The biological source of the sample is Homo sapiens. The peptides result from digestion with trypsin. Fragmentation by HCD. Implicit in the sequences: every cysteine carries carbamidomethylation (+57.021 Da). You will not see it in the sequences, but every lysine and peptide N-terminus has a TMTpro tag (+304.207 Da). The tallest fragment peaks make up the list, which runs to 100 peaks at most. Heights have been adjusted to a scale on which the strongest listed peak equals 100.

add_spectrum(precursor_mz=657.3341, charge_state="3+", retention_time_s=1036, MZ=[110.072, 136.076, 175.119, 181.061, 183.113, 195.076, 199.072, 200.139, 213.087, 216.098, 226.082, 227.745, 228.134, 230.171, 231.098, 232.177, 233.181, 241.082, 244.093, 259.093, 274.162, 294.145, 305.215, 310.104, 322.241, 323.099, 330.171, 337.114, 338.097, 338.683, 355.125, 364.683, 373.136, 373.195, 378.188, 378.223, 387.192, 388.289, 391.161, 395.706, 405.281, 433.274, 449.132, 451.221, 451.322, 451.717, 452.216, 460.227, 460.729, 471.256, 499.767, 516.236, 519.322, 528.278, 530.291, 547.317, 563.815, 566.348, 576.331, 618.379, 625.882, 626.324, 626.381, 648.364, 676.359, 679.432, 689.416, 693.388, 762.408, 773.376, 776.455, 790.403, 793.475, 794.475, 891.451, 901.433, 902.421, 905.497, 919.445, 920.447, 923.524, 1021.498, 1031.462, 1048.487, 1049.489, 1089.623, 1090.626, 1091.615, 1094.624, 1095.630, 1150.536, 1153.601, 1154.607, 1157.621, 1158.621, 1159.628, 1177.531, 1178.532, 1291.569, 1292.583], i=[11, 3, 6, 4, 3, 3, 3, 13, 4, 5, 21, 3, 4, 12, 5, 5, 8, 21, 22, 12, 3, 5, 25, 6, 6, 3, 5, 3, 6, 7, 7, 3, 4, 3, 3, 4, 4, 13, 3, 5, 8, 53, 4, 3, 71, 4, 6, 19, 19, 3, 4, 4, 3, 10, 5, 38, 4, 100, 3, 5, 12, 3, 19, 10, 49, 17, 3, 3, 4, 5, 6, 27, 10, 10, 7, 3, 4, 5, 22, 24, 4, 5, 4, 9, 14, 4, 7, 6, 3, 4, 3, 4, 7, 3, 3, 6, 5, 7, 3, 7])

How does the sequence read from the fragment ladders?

Taking the precursor at m/z 657.3341 with its charge of 3+, we get a neutral mass of 1968.980 Da.

y series read C-terminus first; origin at water plus a proton (19.018):
y1 451.322: +432.304 = K(+304.21)
y2 566.348: +115.026 = D
y3 679.432: +113.084 = L/I
y4 793.475: +114.043 = N
From the final y ion to the whole peptide (MH+): 1176.51 = an unresolved gap

b series from the N-terminal end, starting value H+ (1.007):
b1 433.274: +432.267 = Q with the terminal +304.21
b2 547.317: +114.043 = N
b3 676.359: +129.042 = E
b4 790.403: +114.044 = N
b5 919.445: +129.042 = E
b6 1048.487: +129.042 = E
b7 1177.531: +129.044 = E
b8 1291.569: +114.038 = N
What remains between the final b ion and the whole peptide (MH+, less water)? 660.41 = an unresolved gap

The matched peptide is QNENEEENLDK, calculated mass 1968.989 Da. Telling L from I takes more than these masses.

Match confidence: probable
What each peak is: 200.139 int(NL-CO), 216.098 int(NE-CO), 226.082 int(NE-H2O), 228.134 int(NL), 231.098 int(EE-CO), 241.082 int(EE-H2O), 244.093 int(NE), 259.093 int(EE), 305.215 whole tag, 355.125 int(ENE-H2O), 373.136 int(ENE), 405.281 a1, 433.274 b1, 451.322 y1, 519.322 a2, 530.291 b2-NH3, 547.317 b2, 566.348 y2, 648.364 a3, 676.359 b3, 679.432 y3, 762.408 a4, 773.376 b4-NH3, 776.455 y4-NH3, 790.403 b4, 793.475 y4, 794.475 y4+i, 891.451 a5, 901.433 b5-H2O, 902.421 b5-NH3, 905.497 y5-NH3, 919.445 b5, 920.447 b5+i, 1031.462 b6-NH3, 1048.487 b6, 1177.531 b7, 1291.569 b8